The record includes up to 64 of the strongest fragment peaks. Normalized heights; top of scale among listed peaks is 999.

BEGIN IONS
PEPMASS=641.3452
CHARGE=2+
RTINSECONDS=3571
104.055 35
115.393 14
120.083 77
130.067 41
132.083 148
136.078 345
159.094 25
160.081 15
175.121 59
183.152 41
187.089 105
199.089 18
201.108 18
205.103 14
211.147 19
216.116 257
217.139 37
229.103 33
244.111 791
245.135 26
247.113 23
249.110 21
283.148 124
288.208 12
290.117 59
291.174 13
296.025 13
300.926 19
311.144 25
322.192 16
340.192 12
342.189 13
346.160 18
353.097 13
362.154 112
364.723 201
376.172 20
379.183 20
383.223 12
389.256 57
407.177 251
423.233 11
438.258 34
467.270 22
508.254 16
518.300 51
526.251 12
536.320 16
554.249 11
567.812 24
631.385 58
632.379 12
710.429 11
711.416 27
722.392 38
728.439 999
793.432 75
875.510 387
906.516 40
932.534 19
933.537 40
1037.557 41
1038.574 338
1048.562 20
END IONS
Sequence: GWYFPIETIR
Conf.: 65%
Runners-up: GWYFPIETLR, 30%
Neutral mass: 1280.676 Da
Peak identities (first sequence): y1 175.121 | y2 288.208 | y3 389.256 | y4 518.300 | y5 631.385 | y6 728.439 | y6^2 364.723 | y7 875.510 | y7^2 438.258 | y8 1038.574 | b2 244.111 | b3 407.177 | b4 554.249 | y6-H2O 710.429 | y6-NH3 711.416 | a2 216.116 | a3 379.183 | a4 526.251 | PI-CO internal 183.152 | PI internal 211.147 | YF-CO internal 283.148 | YF internal 311.144 | PIE internal 340.192 | immonium F 120.083 | immonium Y 136.078 | immonium W 159.094

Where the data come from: Experimental condition: material: bacterial cells; medium: meat simulation medium; time: exponential growth phase. The enzyme used for digestion was trypsin. Setup: Q Exactive HF-X, HCD.